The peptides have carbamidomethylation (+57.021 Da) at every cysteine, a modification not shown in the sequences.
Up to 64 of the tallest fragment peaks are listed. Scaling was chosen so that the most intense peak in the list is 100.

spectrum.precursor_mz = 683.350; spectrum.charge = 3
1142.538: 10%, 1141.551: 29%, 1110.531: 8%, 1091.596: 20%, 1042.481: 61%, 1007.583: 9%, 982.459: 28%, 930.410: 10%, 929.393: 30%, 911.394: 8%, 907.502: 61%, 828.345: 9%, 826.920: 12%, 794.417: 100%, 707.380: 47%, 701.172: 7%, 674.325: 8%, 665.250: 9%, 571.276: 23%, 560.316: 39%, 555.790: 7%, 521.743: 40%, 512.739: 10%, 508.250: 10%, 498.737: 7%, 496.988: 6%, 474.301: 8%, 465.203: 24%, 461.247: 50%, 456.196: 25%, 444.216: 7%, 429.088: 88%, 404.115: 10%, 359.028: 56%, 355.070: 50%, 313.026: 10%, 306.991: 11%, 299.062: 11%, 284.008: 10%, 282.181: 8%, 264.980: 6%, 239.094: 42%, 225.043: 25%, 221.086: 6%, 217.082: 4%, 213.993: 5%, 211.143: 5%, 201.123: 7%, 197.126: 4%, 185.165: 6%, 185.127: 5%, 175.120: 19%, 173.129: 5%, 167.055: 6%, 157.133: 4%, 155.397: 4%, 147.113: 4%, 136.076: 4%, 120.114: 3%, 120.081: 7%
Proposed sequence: PNRETDDTLVLSFVGQTR [99%]
Mods: none
Intensity explained: 53%
From protein: DNA damage-binding protein 1 (DDB1, Q16531)
Location: 417-434
Species: Homo sapiens
Observed mass: 2047.028 Da
Fragment ions: 120.08 imm. F | 173.13 int(LS-CO) | 175.12 y1 | 201.12 int(LS) | 217.08 int(TD) | 444.22 y4-NH3 | 456.20 b8-H2O²⁺ | 461.25 y4 | 465.20 b8²⁺ | 512.74 b9-H2O²⁺ | 521.74 b9²⁺ | 560.32 y5 | 571.28 b10²⁺ | 707.38 y6 | 794.42 y7 | 828.35 b7 | 907.50 y8 | 911.39 b8-H2O | 929.39 b8 | 1042.48 b9 | 1141.55 b10

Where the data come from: organism=Homo sapiens. Spectra were acquired by HCD fragmentation.